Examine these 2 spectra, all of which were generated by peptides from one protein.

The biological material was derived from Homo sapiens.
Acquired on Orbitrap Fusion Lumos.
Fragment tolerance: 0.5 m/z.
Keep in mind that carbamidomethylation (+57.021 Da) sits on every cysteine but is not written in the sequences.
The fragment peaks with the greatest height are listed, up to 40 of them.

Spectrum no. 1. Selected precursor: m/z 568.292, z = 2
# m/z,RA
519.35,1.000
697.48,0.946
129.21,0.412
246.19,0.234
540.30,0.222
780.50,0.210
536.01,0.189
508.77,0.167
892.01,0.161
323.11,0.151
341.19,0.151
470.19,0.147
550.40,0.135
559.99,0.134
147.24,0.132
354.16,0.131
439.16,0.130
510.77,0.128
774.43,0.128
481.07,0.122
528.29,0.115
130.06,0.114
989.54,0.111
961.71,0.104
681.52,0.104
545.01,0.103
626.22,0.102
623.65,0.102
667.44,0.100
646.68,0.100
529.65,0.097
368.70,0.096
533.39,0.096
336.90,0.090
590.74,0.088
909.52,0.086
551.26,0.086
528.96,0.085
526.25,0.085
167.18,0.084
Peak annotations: {"prec-H3PO4++": 519.35, "y(6)": 697.48, "y(1)-H2O": 129.21, "y(2)": 246.19, "y(7)-H3PO4": 780.50, "b(3)-H3PO4": 341.19, "y(1)": 147.24, "b(3)": 439.16, "b(8)": 989.54, "y(8)-H3PO4": 909.52}
Candidates: {"KET[Phospho]PPKEVK": "99%"}

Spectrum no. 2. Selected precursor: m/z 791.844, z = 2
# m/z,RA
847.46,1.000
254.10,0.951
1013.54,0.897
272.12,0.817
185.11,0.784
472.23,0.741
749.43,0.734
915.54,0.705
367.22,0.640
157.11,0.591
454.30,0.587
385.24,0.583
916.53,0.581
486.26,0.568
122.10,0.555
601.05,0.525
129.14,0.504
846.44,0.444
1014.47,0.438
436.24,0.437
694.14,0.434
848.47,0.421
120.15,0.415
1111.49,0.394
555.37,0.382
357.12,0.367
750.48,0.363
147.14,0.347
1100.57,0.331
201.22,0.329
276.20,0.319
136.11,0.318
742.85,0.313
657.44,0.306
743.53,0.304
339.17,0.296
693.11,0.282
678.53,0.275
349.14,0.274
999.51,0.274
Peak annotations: {"y(7)": 847.46, "b(3)-H2O": 254.10, "y(9)-H3PO4": 1013.54, "b(3)": 272.12, "b(2)": 185.11, "b(5)": 472.23, "y(7)-H3PO4": 749.43, "b(4)-H2O": 367.22, "a(2)": 157.11, "b(5)-H2O": 454.30, "b(4)": 385.24, "y(4)": 486.26, "y(1)-H2O": 129.14, "y(7) isotope": 848.47, "y(9)": 1111.49, "y(5)-H3PO4": 555.37, "y(7)-H3PO4 isotope": 750.48, "y(1)": 147.14, "y(10)-H3PO4": 1100.57, "y(2)": 276.20, "prec-H3PO4++": 742.85, "b(10)-H3PO4": 999.51}
Candidates: {"SPSLSPS[Phospho]PPS[Phospho]PLEK": "95%"}

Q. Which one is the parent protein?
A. Microtubule-associated protein 1B (MAP1B, P46821).